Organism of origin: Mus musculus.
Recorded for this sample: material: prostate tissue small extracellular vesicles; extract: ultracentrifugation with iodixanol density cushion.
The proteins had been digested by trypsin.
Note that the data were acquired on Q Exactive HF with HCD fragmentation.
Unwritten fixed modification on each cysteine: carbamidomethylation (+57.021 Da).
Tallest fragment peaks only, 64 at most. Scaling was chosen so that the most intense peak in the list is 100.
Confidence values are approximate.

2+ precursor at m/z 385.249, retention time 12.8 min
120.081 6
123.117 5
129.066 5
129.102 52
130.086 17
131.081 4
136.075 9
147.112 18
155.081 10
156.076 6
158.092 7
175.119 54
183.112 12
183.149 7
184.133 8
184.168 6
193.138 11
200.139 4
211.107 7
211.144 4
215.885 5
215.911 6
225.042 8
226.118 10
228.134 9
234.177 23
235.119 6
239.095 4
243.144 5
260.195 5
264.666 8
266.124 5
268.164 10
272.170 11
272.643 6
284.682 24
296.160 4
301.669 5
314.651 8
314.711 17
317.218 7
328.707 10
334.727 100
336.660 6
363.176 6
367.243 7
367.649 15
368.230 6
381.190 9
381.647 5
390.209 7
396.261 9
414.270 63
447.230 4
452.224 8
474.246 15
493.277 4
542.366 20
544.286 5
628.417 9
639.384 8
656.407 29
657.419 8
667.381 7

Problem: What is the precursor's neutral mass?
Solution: Result 768.483 Da; calc: (m/z − 1.00728) × 2.

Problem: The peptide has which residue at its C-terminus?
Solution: Lysine, K.

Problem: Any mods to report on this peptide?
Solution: No, none to report.

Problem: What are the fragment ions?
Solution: 147.11 [y(1)] | 260.20 [y(2)] | 317.22 [y(3)] | 414.27 [y(4)] | 542.37 [y(5)] | 656.41 [y(6)] | 328.71 [y(6)++] | 228.13 [b(2)] | 129.10 [y(1)-H2O] | 130.09 [y(1)-NH3] | 396.26 [y(4)-H2O] | 639.38 [y(6)-NH3] | 211.11 [b(2)-NH3] | 493.28 [b(5)-NH3] | 200.14 [a(2)] | 268.16 [internal PGL]

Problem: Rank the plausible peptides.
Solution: LNKPGLK (very high, 99%)

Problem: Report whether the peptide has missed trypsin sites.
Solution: It has none.

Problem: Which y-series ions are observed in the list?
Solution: y1, y2, y3, y4, y5 and y6.

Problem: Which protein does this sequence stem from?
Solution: Aldo-keto reductase family 1 member B7 (Akr1b7, P21300), residues 171 to 177 (not unique: other genes encoding it, 10).